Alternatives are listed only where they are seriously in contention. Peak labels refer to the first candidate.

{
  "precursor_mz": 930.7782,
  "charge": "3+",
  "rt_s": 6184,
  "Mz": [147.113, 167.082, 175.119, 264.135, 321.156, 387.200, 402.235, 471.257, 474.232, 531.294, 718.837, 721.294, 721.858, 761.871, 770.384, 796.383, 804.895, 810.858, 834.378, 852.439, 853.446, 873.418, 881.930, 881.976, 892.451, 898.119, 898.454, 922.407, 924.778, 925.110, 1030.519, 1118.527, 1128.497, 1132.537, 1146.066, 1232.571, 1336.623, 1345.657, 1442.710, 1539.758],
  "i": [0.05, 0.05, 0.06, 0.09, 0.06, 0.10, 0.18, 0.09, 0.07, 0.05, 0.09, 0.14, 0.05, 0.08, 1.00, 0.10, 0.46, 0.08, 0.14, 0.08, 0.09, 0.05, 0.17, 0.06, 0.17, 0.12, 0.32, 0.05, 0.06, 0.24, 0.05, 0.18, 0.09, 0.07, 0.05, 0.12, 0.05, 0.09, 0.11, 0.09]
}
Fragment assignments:
  898.454 precursor-H3PO4+++ isotope
  925.110 precursor-NH3+++
  402.235 y4
  898.119 precursor-H3PO4+++
  471.257 y5-H3PO4
  1128.497 y10
  718.837 b13++
  924.778 precursor-H2O+++
  147.113 y1
  1030.519 y10-H3PO4
  1146.066 b21-H3PO4++
Best hit: EGLDISHLQGQEELLSSQEKS[+79.9663]PGTK
Certainty: 0.55
Precursor neutral mass: 2789.313 Da

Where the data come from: The biological material was derived from Homo sapiens. Experimental condition: material: brain tissue, hippocampal formation; clinical group: Alzheimer's disease (Braak stage III-IV); extract: Fe(III)-IMAC phosphopeptide enrichment. The sample was digested using trypsin. Note that the data were acquired on Q Exactive HF with HCD fragmentation.